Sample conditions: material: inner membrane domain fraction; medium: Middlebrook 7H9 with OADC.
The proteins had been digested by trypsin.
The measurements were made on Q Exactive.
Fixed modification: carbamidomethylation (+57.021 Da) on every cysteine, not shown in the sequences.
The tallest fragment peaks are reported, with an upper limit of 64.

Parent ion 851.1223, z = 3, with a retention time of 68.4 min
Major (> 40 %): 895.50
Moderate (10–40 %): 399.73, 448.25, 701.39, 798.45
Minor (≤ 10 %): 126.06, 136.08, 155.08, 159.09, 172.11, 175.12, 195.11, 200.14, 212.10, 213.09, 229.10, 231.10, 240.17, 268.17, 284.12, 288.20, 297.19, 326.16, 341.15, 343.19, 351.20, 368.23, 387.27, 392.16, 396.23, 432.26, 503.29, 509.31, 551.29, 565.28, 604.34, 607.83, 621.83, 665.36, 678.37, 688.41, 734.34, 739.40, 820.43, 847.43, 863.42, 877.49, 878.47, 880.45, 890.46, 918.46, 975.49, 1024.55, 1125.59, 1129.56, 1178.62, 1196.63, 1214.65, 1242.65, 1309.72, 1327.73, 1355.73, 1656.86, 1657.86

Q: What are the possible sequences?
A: WRPMYLAGPGLLATEPPPTAGSIR
Confidence: very high, 99%

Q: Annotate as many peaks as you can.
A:
- y1 +R, 175.12
- y2 +I, 288.20
- y4 +GS, 432.26
- y5 +A, 503.29
- y6 +T, 604.34
- y7 +P, 701.39
- y7^2+, 351.20
- y8 +P, 798.45
- y8^2+, 399.73
- y9 +P, 895.50
- y9^2+, 448.25
- y10 +E, 1024.55
- y11 +T, 1125.59
- y12 +A, 1196.63
- b2 +WR, 343.19
- b5 +PMY, 734.34
- b6 +L, 847.43
- b7 +A, 918.46
- b8 +G, 975.49
- b10 +PG, 1129.56
- b10^2+, 565.28
- b11 +L, 1242.65
- b11^2+, 621.83
- b12 +L, 1355.73
- b12^2+, 678.37
- b15 +ATE, 1656.86
- y9-NH3, 878.47
- y12-H2O, 1178.62
- b2-NH3, 326.16
- a7, 890.46
- a11, 1214.65
- a12, 1327.73
- internal GP, 155.08
- internal PP, 195.11
- internal GPG, 212.10
- internal TE-H2O, 213.09
- internal PM, 229.10
- internal TE, 231.10
- internal PGL, 268.17
- internal PMY, 392.16
- immonium Y, 136.08
- immonium W, 159.09
- b15 13C, 1657.86